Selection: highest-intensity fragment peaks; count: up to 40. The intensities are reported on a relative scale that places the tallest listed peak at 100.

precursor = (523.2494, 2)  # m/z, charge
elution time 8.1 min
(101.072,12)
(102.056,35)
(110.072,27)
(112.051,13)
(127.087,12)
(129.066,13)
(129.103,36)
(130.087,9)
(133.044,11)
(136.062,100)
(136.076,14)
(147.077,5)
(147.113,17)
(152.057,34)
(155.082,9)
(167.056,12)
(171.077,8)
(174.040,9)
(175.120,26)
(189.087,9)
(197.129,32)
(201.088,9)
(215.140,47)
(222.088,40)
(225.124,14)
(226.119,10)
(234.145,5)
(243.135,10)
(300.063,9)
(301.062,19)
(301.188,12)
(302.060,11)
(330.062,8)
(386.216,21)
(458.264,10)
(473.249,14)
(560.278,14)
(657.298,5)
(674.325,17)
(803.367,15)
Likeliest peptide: EIENSSPNR
Match confidence: 99%
Runners-up: -
Chemical formula: C41H68N14O18
Theoretical neutral mass: 1044.4836 Da
Precursor mass error: +0.6 ppm
Explained intensity: 30%
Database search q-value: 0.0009
From protein: Terminal uridylyltransferase 4 (TUT4, Q5TAX3)
Organism: Homo sapiens
Residues whose order the peaks leave open: E1-I2, P7-N8
Peak annotations:
y1	175.120
y3	386.216
y4	473.249
y5	560.278
y6	674.325
y7	803.367
b2	243.135
y6-NH3	657.298
b2-H2O	225.124
a1	102.056
a2	215.140

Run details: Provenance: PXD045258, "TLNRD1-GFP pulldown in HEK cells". Sample species: Homo sapiens. The protease here was trypsin. Instrument and fragmentation method: Orbitrap Fusion Lumos, HCD.